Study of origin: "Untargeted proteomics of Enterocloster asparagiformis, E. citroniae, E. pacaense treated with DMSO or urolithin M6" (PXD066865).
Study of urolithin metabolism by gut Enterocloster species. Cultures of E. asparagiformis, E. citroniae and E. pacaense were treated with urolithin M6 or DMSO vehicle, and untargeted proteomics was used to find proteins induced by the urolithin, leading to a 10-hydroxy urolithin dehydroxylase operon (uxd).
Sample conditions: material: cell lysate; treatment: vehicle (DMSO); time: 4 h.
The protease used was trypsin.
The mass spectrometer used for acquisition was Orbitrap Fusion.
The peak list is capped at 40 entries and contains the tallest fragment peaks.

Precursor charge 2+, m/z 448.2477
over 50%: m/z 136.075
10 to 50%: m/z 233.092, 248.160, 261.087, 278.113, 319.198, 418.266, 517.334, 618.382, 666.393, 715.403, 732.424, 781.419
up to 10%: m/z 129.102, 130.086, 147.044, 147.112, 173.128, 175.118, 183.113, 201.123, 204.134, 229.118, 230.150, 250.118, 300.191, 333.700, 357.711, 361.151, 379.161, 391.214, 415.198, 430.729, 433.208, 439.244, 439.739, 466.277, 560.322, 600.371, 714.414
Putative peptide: YNTVVATK (confidence 0.99)
Mods: none | Monoisotopic mass: 894.4811 Da | Mass error: -0.3 ppm | Explained intensity: 76% | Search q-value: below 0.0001
Peak assignments: 147.112 is y1 | 248.160 is y2 | 319.198 is y3 | 418.266 is y4 | 517.334 is y5 | 618.382 is y6 | 732.424 is y7 | 278.113 is b2 | 379.161 is b3 | 129.102 is y1-H2O | 130.086 is y1-NH3 | 230.150 is y2-H2O | 201.123 is y4-NH3++ | 600.371 is y6-H2O | 714.414 is y7-H2O | 715.403 is y7-NH3 | 357.711 is y7-H2O++ | 261.087 is b2-NH3 | 361.151 is b3-H2O | 250.118 is a2 | 439.244 is precursor-H2O++ | 300.191 is int. TVV | 136.075 is imm. Y